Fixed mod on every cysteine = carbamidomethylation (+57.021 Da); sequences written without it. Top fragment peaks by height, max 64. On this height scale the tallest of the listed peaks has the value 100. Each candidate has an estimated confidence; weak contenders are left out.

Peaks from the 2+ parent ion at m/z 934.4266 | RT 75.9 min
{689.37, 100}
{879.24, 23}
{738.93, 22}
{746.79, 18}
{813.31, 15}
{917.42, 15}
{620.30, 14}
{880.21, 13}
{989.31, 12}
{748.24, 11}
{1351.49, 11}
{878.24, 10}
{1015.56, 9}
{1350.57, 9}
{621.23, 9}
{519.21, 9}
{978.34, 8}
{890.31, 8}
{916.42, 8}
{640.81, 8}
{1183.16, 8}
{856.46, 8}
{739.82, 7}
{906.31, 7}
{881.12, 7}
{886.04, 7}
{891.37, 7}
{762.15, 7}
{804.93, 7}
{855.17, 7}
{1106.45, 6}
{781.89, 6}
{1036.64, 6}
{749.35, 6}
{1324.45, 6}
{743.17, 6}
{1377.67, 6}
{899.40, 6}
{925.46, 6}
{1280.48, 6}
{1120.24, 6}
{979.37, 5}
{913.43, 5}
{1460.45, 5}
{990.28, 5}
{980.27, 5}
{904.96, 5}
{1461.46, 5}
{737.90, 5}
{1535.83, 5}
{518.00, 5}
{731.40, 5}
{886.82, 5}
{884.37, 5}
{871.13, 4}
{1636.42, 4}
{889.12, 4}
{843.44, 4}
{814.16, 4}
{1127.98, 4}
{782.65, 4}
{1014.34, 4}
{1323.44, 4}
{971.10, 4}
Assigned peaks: 519.21 (y_4); 620.30 (y_5); 748.24 (y_6); 879.24 (y_7); 978.34 (y_8); 1106.45 (y_9); 1350.57 (y_11); 813.31 (y_13++); 878.24 (y_14++); 518.00 (b_4); 762.15 (b_6); 890.31 (b_7); 989.31 (b_8); 1120.24 (b_9); 925.46 (precursor-H2O++); 749.35 (y_6 isotope); 880.21 (y_7 isotope); 979.37 (y_8 isotope); 990.28 (b_8 isotope)
Candidate: IECDPFQVMQTWTGR (confidence 99%)
Monoisotopic mass: 1866.8393 Da; Matched intensity: 31%; Neutral mass: 1866.839 Da; Order not shown by the fragments: C3-D4, P5-F6, W12-R15

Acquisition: enzyme=trypsin. Fragmented using CID. The fragment scans are low resolution (about ±0.5 m/z).